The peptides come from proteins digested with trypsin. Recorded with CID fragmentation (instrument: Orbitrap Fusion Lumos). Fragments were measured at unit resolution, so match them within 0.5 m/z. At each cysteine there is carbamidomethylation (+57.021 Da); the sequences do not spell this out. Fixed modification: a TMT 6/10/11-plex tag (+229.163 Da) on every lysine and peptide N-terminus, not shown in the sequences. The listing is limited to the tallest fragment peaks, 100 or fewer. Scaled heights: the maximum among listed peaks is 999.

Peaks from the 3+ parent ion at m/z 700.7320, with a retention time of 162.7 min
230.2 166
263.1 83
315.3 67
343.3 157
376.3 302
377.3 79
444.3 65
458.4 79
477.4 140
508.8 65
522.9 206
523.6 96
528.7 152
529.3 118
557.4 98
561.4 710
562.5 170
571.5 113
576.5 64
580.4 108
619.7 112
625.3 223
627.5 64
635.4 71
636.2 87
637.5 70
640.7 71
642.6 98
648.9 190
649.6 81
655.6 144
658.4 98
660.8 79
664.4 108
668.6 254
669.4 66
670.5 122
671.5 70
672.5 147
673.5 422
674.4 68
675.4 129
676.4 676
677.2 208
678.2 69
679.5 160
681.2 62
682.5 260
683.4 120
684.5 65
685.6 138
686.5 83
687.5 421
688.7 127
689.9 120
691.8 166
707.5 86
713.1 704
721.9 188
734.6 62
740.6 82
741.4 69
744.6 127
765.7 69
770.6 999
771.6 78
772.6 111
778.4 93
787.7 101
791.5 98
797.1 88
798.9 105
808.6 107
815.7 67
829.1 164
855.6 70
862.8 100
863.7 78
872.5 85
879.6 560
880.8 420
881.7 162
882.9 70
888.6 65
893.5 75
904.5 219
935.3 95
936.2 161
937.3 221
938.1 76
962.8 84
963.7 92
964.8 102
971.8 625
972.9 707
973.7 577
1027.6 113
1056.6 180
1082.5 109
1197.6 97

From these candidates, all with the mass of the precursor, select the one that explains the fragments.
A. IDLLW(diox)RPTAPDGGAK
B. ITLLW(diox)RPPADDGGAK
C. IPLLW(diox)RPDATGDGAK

Answer: B
Totals of matched b and y ions: 14 for A, 22 for B and 10 for C.

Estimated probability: 90%
Labelled peaks:
y1: 376.3
y4: 561.4
y5: 676.4
y6: 791.5
y9: 1056.6
y9 2+: 528.7
y12 2+: 772.6
y13 2+: 829.1
y14 2+: 879.6
b1: 343.3
b2: 444.3
b3: 557.4
b4: 670.5
b5: 888.6
b6 2+: 522.9
b7 2+: 571.5
b9 2+: 655.6
b10 2+: 713.1
b11 2+: 770.6
b12 2+: 798.9
y5-H2O: 658.4
b6-NH3: 1027.6
a1: 315.3
y1 13C: 377.3
y4 13C: 562.5
b4 13C: 671.5
y5 13C: 677.2